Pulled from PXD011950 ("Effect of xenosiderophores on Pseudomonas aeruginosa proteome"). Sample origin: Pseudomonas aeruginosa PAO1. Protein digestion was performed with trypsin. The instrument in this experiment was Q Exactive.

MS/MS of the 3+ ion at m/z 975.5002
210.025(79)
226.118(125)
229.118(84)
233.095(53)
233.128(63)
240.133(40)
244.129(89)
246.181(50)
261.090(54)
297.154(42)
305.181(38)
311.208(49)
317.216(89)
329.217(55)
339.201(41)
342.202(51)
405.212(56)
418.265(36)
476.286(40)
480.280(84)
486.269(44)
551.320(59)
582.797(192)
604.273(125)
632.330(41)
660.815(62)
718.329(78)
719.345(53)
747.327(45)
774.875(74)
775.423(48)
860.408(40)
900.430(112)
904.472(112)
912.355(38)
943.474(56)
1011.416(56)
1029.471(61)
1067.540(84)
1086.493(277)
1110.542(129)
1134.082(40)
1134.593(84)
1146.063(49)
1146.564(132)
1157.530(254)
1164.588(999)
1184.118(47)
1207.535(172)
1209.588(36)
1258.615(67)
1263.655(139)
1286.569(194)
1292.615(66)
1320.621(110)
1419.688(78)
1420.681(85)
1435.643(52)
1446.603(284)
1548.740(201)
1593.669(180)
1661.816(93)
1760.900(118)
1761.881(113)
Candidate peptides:
1. IDIPVLVMHGDDDQIVPYENSGVLSAK | 90%
Modified residues: none
Explained intensity: 40%
Bond coverage: 11 of 26
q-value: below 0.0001
Protein: Chloroperoxidase (cpo, Q9I0C5)
Residues: 215-241
Stretches of unproven order: I1-D2, P4-D13, N20-V23, S25-K27
Fragment ions: y11+ 1164.588 | b14+ 1548.740 | y11++ 582.797 | y12+ 1263.655 | int(SGV-H2O) 226.118 | b16+ 1760.900 | y9+ 904.472 | b15+ 1661.816 | int(SGV) 244.129 | b13+ 1420.681 | y10+ 1067.540 | b2+ 229.118 | b14++ 774.875 | b3+ 342.202 | y8+ 775.423 | y12++ 632.330 | y3+ 305.181 | y4+ 418.265